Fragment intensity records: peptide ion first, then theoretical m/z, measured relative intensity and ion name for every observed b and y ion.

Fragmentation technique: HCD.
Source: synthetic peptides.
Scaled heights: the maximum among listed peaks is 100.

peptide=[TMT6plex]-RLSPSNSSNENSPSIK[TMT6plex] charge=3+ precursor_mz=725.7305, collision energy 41
376.276 | 100 <y1+>
673.445 | 83 <y4+>
576.392 | 65 <y3+>
489.360 | 44 <y2+>
586.815 | 34 <b9++>
651.336 | 23 <b10++>
442.761 | 18 <b6++>
760.477 | 18 <y5+>
486.277 | 17 <b7++>
529.793 | 16 <b8++>
386.271 | 15 <b1+>
708.357 | 14 <b11++>
586.387 | 13 <b3+>
884.515 | 11 <b6+>
337.226 | 10 <y4++>
874.520 | 8 <y6+>
385.740 | 6 <b5++>
770.472 | 6 <b5+>
1172.622 | 6 <b9+>
293.697 | 4 <b3++>
499.355 | 4 <b2+>
971.547 | 4 <b7+>
1058.579 | 4 <b8+>
1301.665 | 4 <b10+>
193.639 | 3 <b1++>
751.873 | 2 <b12++>
1003.562 | 2 <y7+>
1415.708 | 2 <b11+>

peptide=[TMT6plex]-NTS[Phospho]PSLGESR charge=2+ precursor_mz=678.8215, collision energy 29
745.384 | 100 <y7+>
262.151 | 40 <y2+>
448.215 | 13 <y4+>
175.119 | 12 <y1+>
344.213 | 11 <b1+>
1095.492 | 9 <b8+>
561.299 | 8 <y5+>
612.259 | 7 <b3+>
445.261 | 6 <b2+>
648.331 | 4 <y6+>
796.344 | 4 <b5+>
909.428 | 3 <b6+>

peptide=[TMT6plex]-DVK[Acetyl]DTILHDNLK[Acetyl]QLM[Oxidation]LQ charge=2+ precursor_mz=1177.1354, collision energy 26
917.499 | 100 <b13++>
729.398 | 98 <b4+>
974.041 | 94 <b14++>
1056.614 | 74 <b7+>
943.530 | 63 <b6+>
1047.559 | 62 <b15++>
853.470 | 61 <b12++>
345.197 | 49 <b1+>
407.196 | 47 <y3+>
648.339 | 40 <y5+>
260.160 | 35 <y2+>
520.280 | 33 <y4+>
1193.673 | 33 <b8+>
830.446 | 28 <b5+>
1308.700 | 28 <b9+>
649.332 | 27 <y10++>
818.444 | 27 <y6+>
444.266 | 26 <b2+>
614.371 | 23 <b3+>
1104.101 | 22 <b16++>
768.417 | 17 <b11++>
1160.598 | 17 <y9+>
1297.657 | 15 <y10+>
711.875 | 13 <b10++>
1410.741 | 11 <y11+>
1422.743 | 11 <b10+>
1535.827 | 9 <b11+>
147.076 | 8 <y1+>
1045.571 | 7 <y8+>

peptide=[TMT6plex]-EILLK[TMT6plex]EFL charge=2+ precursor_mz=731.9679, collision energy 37
359.213 | 100 <b1+>
592.886 | 88 <b6++>
585.381 | 73 <b3+>
472.297 | 67 <b2+>
698.465 | 52 <b4+>
528.365 | 50 <b5++>
765.471 | 40 <y4+>
666.421 | 39 <b7++>
878.555 | 30 <y5+>
991.639 | 29 <y6+>
1104.723 | 21 <y7+>
279.170 | 3 <y2+>

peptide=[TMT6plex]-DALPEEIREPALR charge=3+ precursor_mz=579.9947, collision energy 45
175.119 | 100 <y1+>
345.197 | 90 <b1+>
529.318 | 56 <b3+>
416.234 | 54 <b2+>
456.293 | 35 <y4+>
427.764 | 14 <y7++>
755.414 | 11 <b5+>
697.394 | 10 <y12++>
585.336 | 9 <y5+>
288.203 | 7 <y2+>
605.333 | 7 <y10++>
884.456 | 5 <b6+>
492.285 | 4 <y8++>
577.324 | 4 <b8++>
641.846 | 4 <b9++>
359.240 | 3 <y3+>
690.372 | 3 <b10++>
725.891 | 3 <b11++>
228.650 | 2 <y4++>

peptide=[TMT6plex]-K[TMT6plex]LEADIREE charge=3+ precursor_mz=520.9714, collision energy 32
508.313 | 100 <b5++>
546.288 | 59 <y4+>
415.281 | 8 <b3++>
564.855 | 6 <b6++>
294.218 | 5 <b1++>
350.760 | 3 <b2++>
732.352 | 3 <y6+>
148.060 | 2 <y1+>
450.800 | 2 <b4++>
974.479 | 2 <y8+>
433.204 | 1 <y3+>

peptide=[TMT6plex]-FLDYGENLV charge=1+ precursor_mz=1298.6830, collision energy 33
605.350 | 100 <b3+>
377.239 | 46 <b1+>
490.323 | 22 <b2+>
768.413 | 15 <b4+>
825.434 | 13 <b5+>
954.477 | 13 <b6+>
1068.520 | 12 <b7+>
231.170 | 6 <y2+>